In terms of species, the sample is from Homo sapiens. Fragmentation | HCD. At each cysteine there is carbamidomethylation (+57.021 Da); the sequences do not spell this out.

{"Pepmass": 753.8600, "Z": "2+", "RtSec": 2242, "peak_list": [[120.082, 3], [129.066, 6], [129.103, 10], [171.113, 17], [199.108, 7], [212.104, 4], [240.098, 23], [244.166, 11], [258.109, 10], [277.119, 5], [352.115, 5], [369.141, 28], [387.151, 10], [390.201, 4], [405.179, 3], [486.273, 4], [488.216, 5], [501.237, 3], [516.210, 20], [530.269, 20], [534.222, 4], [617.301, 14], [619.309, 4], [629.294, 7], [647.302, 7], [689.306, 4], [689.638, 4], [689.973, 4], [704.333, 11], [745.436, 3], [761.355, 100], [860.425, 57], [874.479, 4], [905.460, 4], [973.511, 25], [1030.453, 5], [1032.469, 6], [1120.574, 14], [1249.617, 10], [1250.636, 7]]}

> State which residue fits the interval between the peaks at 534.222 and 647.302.
The gap is 113.080, which matches leucine or isoleucine (L/I), residue mass 113.084.

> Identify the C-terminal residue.
Arginine, i.e. R.

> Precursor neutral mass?
Using (m/z − 1.00728) × 2, the mass is 1505.705 Da.

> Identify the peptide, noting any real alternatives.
{"EQEFLVGSSPGGSGR": "fairly high, 90%"}

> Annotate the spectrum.
761.355 y9, 860.425 y10, 369.141 b3-H2O, 973.511 y11, 240.098 b2-H2O, 516.210 b4-H2O, 530.269 y6, 1120.574 y12, 617.301 y7, 704.333 y8, 387.151 b3, 258.109 b2, 1249.617 y13, 647.302 b5, 629.294 b5-H2O, 277.119 internal EF, 534.222 b4, 619.309 a5, 390.201 internal EFL, 212.104 internal PGG, 405.179 internal QEF, 120.082 imm F

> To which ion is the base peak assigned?
The peak at m/z 761.355 comes from y9, that is, the last 9 residues (GSSPGGSGR), charge 1+.